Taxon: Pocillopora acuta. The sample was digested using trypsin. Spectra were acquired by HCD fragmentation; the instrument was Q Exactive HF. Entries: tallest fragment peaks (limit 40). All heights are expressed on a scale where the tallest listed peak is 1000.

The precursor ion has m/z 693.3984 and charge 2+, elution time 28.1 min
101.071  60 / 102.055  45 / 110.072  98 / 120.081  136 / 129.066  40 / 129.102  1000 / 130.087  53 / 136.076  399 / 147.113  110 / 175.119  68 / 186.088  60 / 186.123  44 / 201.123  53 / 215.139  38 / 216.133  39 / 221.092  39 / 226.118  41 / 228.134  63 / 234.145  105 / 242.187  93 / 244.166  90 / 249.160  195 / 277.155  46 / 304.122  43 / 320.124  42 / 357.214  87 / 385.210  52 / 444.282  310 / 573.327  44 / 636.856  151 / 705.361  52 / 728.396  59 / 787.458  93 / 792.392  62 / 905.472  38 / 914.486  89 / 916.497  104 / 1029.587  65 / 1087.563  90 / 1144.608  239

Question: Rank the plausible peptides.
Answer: IKDLETLEPLSK
Conf.: 99%
Competing matches: -

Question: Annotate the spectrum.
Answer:
102.055 imm(E)
129.102 y(1)-H2O
130.087 y(1)-NH3
147.113 y(1)
216.133 y(2)-H2O
234.145 y(2)
242.187 b(2)
357.214 b(3)
444.282 y(4)
573.327 y(5)
636.856 y(11)²⁺
787.458 y(7)
916.497 y(8)
1029.587 y(9)
1144.608 y(10)

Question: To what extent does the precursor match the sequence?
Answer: Taking 693.3979 as the calculated m/z, the error equals +0.6 ppm.

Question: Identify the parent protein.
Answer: U2A'/phosphoprotein 32 family A C-terminal domain-containing protein (pdam_00017899, A0A3M6TDI1, Pocillopora damicornis), residues 108 to 119; the same sequence is also encoded elsewhere (other genes: 1).